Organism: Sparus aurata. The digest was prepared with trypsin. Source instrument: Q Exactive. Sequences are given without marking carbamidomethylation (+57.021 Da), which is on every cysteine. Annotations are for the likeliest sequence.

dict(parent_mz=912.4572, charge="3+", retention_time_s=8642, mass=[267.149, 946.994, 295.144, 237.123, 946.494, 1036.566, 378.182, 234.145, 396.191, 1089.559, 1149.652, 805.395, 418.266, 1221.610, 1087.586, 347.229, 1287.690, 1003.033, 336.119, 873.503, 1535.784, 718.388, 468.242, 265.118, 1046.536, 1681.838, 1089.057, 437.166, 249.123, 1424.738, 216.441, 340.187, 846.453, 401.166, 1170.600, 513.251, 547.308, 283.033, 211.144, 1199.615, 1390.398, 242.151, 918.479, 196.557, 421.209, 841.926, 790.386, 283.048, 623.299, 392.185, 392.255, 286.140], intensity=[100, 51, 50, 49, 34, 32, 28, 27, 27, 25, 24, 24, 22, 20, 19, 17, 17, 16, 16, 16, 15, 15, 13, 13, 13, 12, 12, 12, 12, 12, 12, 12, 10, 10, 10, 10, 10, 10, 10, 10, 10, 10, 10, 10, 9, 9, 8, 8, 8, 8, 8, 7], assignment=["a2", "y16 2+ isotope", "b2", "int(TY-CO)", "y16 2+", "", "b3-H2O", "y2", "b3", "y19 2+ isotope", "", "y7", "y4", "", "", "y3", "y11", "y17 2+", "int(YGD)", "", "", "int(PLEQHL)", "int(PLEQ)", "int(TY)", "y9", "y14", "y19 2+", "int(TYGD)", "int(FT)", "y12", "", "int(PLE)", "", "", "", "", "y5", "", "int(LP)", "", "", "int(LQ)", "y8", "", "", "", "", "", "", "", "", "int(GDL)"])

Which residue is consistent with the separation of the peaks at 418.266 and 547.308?
It works out to 129.042, which fits glutamate (E) (residue mass 129.043).

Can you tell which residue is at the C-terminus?
Lysine, K.

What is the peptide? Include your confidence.
FFTYGDLPLEQHLQQIEEEALSK (99%)

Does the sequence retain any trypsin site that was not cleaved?
No, none.

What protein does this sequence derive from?
Presequence protease, mitochondrial (PITRM1, A0A671YWV9), residues 263 to 285.

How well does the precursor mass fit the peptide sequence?
From the calculated m/z, 912.4569, an error of +0.3 ppm follows.